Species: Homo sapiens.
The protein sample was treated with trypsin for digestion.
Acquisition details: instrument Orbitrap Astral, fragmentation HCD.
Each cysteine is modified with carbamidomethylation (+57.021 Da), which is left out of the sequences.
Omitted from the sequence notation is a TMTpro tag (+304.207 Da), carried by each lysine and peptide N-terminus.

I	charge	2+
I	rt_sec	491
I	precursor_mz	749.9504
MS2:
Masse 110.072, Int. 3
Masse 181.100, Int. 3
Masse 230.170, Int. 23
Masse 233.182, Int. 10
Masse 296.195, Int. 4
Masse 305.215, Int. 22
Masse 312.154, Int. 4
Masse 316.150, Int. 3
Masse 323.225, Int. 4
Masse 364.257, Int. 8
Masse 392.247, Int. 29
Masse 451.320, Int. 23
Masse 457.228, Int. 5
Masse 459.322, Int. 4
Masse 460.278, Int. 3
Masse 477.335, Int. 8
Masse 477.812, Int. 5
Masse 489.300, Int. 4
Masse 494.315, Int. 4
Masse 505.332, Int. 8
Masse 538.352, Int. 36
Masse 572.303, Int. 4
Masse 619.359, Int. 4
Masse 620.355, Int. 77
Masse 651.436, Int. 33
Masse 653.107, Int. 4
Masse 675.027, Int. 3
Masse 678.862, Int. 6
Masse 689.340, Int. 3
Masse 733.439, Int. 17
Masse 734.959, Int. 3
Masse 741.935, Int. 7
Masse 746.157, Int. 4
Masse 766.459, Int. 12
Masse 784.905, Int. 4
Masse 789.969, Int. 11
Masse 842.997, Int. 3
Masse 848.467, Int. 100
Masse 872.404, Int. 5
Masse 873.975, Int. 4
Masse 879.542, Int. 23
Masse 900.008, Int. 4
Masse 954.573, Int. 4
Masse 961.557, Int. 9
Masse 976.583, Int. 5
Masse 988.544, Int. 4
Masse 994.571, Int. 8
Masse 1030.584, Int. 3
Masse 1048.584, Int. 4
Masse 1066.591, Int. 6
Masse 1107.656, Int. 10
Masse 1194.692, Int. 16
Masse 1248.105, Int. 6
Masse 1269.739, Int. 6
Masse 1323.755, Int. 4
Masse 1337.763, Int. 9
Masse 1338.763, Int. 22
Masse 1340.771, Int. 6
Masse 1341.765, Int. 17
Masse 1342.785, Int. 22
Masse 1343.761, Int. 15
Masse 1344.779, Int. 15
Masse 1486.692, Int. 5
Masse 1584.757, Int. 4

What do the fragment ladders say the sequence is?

The precursor ion at m/z 749.9504 carries charge 2+, so its neutral mass is 1497.886 Da.

The y ions, taken from the C-terminus, build up from water plus a proton (19.018):
y1 451.320: +432.302 = K(+304.21)
y2 538.352: +87.032 = S
y3 651.436: +113.084 = L/I
y4 766.459: +115.023 = D
y5 879.542: +113.083 = L/I
y6 994.571: +115.029 = D
y7 1107.656: +113.085 = L/I
From the last y ion to the intact peptide (MH+): 391.24 = S with the terminal +304.21

Beginning at a proton (1.007), read the b ions from the N-terminus:
b1 392.247: +391.240 = S with the terminal +304.21
b2 505.332: +113.085 = L/I
b3 620.355: +115.023 = D
b4 733.439: +113.084 = L/I
b5 848.467: +115.028 = D
b6 961.557: +113.090 = L/I
b7 1048.584: +87.027 = S
Gap from the last b ion to MH+ - H2O: 432.30 = K(+304.21)

The spectrum matches SLDLDISK, whose calculated mass is 1497.890 Da. These steps cannot tell L from I.

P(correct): 99%
Ions assigned:
  305.215 whole tag
  316.150 internal DIS
  364.257 a1
  392.247 b1
  451.320 y1
  457.228 internal LDLD
  477.335 a2
  505.332 b2
  538.352 y2
  620.355 b3
  651.436 y3
  733.439 b4
  766.459 y4
  848.467 b5
  879.542 y5
  961.557 b6
  994.571 y6
  1030.584 b7-18
  1048.584 b7
  1107.656 y7